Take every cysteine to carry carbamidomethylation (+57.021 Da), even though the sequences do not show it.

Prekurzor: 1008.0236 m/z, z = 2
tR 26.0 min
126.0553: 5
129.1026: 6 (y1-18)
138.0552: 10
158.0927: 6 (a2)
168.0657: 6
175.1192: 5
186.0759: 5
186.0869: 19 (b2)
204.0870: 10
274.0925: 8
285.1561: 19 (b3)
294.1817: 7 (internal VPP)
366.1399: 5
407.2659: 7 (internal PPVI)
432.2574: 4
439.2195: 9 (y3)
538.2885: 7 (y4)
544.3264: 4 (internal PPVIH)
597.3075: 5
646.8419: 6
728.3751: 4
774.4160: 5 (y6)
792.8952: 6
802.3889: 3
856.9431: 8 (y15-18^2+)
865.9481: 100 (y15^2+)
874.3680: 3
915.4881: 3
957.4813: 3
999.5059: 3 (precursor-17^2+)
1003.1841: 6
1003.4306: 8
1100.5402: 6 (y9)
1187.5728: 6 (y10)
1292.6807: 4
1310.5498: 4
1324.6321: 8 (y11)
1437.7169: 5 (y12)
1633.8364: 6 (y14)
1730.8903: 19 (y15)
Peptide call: NAVPPVIHSPNDHVVYEK
Assignment confidence: almost certain, 99%
Runners-up: none found
Modifications: none | Molecular formula: C91H139N25O27 | Calculated mass: 2014.0272 Da | Bond coverage: 10 of 17 | Protein: Interleukin-1 receptor accessory protein (IL1RAP, Q9NPH3) | Location: 239-256 | Organism: Homo sapiens | Precursor neutral mass: 2014.033 Da | Order not fixed by the main ion series: N1-A2, P5-V6, P10-D12, H13-V14, Y16-K18

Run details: The sample was obtained from Homo sapiens. Digestion of the proteins employed trypsin. How were the ions fragmented? By HCD.